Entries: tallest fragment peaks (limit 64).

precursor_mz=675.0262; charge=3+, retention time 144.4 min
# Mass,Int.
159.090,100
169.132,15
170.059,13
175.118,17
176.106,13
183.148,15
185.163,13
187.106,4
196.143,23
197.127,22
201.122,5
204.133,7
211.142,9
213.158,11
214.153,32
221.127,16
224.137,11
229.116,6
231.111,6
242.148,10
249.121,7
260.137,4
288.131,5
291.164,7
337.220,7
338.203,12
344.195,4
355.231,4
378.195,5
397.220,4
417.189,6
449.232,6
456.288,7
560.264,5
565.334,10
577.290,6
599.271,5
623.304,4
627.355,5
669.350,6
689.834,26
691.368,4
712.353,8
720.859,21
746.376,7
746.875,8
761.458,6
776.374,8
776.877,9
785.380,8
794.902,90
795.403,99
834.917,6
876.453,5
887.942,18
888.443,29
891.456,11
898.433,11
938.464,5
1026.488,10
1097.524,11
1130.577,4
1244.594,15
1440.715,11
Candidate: no reliable match
Precursor neutral mass: 2022.057 Da

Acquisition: Enzymatic digestion was performed using trypsin. MS instrument: Q Exactive.